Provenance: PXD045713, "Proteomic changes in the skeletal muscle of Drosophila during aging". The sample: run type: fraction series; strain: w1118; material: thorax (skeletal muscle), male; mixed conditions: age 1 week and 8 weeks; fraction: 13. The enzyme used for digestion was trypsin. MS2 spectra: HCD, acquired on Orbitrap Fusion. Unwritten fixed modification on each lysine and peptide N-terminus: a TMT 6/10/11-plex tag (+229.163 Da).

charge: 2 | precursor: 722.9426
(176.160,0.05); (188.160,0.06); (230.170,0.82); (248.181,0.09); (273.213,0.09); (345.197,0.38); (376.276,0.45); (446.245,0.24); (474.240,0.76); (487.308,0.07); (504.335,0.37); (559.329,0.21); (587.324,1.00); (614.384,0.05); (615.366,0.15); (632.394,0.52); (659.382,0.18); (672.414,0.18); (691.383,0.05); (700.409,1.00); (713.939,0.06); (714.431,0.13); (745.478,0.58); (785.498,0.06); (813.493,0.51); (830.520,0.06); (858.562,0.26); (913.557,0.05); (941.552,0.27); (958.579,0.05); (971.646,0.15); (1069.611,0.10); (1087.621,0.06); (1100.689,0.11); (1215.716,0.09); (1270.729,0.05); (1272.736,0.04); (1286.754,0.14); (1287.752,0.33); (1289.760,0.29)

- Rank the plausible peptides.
  DELIIQQK
P(correct): 99%

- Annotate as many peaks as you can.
  700.409 b4
587.324 b3
230.170 tag ion
474.240 b2
745.478 y4
632.394 y3
813.493 b5
376.276 y1
345.197 b1
504.335 y2
941.552 b6
858.562 y5
446.245 a2
559.329 a3
672.414 a4
615.366 y3-NH3
971.646 y6
714.431 precursor-NH3 2+
1100.689 y7
1069.611 b7
487.308 y2-NH3
713.939 precursor-H2O 2+
785.498 a5
614.384 y3-H2O
913.557 a6

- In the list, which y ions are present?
  y1, y2, y3, y4, y5, y6 and y7.

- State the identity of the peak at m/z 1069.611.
  m/z 1069.611, ion b7, the first 7 residues (DELIIQQ), charge 1+.

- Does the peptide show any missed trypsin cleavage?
  Count: 0.